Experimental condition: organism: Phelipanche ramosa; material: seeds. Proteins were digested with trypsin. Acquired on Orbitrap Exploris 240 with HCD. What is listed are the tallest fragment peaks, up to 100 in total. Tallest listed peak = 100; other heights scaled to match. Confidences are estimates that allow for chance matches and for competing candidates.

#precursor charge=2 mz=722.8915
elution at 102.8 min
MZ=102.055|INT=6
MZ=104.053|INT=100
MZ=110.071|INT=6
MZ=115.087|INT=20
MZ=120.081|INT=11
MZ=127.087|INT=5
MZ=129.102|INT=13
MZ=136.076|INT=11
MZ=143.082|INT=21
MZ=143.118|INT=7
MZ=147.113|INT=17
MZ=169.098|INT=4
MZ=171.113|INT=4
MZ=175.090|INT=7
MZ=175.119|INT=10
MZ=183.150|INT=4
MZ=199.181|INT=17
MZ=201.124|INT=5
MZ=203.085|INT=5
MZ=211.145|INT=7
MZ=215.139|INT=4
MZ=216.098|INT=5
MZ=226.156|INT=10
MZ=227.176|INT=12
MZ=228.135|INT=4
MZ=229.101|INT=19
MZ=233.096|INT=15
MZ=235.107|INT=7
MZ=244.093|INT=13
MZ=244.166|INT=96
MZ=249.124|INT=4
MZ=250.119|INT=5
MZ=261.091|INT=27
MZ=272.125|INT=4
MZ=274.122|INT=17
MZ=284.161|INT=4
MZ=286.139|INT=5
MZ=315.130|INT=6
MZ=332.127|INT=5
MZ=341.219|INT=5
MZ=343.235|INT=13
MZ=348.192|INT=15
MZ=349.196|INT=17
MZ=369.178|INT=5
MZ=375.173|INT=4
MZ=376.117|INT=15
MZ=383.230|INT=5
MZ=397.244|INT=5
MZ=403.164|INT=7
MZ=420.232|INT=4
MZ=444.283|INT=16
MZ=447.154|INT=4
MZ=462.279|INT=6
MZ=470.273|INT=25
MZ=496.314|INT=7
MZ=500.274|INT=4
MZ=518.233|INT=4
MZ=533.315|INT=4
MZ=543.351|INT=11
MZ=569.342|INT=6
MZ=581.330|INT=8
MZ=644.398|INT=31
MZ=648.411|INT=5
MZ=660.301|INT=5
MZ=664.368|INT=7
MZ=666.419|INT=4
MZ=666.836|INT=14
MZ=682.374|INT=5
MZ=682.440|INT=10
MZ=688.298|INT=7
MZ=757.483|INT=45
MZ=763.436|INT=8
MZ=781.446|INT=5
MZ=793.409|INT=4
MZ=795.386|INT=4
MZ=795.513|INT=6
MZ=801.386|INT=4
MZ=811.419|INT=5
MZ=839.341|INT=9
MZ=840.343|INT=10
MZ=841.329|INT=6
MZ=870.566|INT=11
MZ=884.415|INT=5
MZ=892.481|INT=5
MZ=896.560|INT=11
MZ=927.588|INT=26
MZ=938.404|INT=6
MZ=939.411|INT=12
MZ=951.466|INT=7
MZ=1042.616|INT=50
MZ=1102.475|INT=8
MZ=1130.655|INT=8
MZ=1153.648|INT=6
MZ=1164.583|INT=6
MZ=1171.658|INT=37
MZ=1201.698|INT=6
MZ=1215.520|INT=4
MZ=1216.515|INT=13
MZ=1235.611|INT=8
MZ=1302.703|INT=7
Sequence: AAMEN[+0.9840]GVLTVTLPK (confidence 0.75) / AAMEN[+0.9840]GLVTVTLPK (confidence 0.25)
The peaks leave doubt about the order of one residue pair.
Labelled peaks (first sequence): 102.055: Imm-E, 104.053: Imm-M, 115.087: a2, 129.102: y1-H2O, 143.082: b2, 147.113: y1, 226.156: y2-H2O, 244.166: y2, 272.125: N[+0.9840]GV internal, 274.122: b3, 332.127: AME internal, 375.173: a4, 376.117: MEN[+0.9840] internal, 403.164: b4, 447.154: AMEN[+0.9840] internal, 870.566: y8, 927.588: y9, 1042.616: y10, 1153.648: y11-H2O, 1171.658: y11, 1302.703: y12